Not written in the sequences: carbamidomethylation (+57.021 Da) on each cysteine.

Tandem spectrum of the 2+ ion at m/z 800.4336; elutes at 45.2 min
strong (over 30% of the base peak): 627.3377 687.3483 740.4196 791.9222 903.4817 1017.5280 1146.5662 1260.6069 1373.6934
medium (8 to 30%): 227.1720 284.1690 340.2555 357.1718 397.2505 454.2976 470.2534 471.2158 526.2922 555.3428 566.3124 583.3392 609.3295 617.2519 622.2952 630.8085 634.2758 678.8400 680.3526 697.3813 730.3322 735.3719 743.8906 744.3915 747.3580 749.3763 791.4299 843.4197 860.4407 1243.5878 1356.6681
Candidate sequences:
1) LILNENYLTELHK, confident, 99%
Mods: none
Error: -8.8 ppm
Matched intensity: 94%
Bond coverage: 11 of 12
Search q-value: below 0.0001
Neutral mass: 1598.853 Da
Fragment ions: y11++ at 687.35, y5+ at 627.34, y6+ at 740.42, y8+ at 1017.53, y10+ at 1260.61, y7+ at 903.48, precursor-NH3++ at 791.92, y11+ at 1373.69, y9+ at 1146.57, y10++ at 630.81, y4+ at 526.29, y11-NH3++ at 678.84, b4+ at 454.30, y12++ M+1 at 744.39, y3+ at 397.25, y12++ at 743.89, b5+ at 583.34, b7+ at 860.44, b2+ at 227.17, y2+ at 284.17, internal ILNE at 470.25, b7-NH3+ at 843.42, b3+ at 340.26, internal LNE at 357.17, precursor-H2O++ at 791.43, b6+ at 697.38, y11-NH3+ at 1356.67, internal LNEN at 471.22, a5+ at 555.34, y12-NH3++ at 735.37, b5-NH3+ at 566.31, y10-NH3+ at 1243.59, y10-NH3++ at 622.30, y5-H2O+ at 609.33, b6-NH3+ at 680.35

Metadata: Experimental condition: organism: Macaca fascicularis; material: sperm. Proteolysis: trypsin. Note that the instrument was timsTOF Pro.